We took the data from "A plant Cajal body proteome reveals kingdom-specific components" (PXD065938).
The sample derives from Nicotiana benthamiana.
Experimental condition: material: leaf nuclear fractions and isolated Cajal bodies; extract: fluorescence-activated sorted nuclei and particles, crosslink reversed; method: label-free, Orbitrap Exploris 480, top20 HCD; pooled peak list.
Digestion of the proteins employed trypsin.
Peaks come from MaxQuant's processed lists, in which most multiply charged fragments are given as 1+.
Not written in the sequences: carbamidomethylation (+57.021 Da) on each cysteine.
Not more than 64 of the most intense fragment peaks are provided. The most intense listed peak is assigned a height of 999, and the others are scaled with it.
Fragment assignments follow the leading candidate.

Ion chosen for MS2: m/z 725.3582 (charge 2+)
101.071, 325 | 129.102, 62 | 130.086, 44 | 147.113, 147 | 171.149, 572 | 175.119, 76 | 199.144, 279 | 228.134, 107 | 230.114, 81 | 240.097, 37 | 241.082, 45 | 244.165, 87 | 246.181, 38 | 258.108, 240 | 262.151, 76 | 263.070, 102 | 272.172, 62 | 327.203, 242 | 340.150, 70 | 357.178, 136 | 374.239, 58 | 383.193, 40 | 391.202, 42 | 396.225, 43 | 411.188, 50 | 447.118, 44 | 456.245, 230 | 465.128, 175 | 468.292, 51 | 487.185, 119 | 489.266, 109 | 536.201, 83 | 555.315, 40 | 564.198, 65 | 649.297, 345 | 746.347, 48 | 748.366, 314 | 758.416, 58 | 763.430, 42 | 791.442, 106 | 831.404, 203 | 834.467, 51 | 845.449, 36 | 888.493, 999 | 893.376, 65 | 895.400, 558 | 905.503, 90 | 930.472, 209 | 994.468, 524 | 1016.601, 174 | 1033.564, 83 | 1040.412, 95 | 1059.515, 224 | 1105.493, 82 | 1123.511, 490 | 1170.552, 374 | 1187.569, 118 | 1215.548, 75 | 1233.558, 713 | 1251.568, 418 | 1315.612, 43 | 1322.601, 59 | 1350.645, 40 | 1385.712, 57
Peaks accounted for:
| m/z | ion |
|---|---|
| 1233.56 | y10-H2O |
| 171.15 | a2 |
| 895.40 | y7 |
| 994.47 | y8 |
| 1123.51 | y9 |
| 1251.57 | y10 |
| 649.30 | y5 |
| 101.07 | Imm-Q |
| 748.37 | y6 |
| 199.14 | b2 |
| 327.20 | b3 |
| 258.11 | internal-QE |
| 456.25 | b4 |
| 1059.52 | y9-CH4SO |
| 930.47 | y8-CH4SO |
| 831.40 | y7-CH4SO |
| 147.11 | y1 |
| 357.18 | internal-VQE |
| 1187.57 | y10-CH4SO |
| 489.27 | y4 |
| 228.13 | internal-VQ |
| 1105.49 | y9-H2O |
| 230.11 | internal-QE-CO |
| 129.10 | y1-H2O |
| 374.24 | y3 |
| 130.09 | y1-NH3 |
| 555.32 | b5 |
| 1350.65 | y11 |
| 246.18 | y2 |
| 240.10 | internal-QE-H2O |
Interpretation: VVQEVM[+15.9949]VCDQVK
Reliability: 99%
Runners-up: none in contention
Mods: oxidation on M6
Elemental formula: C60H104N16O21S2
Calculated mass: 1448.7003 Da
Error: +1.0 ppm
Intensity explained: 65%
Measured neutral mass: 1448.702 Da
Stretches of unproven order: none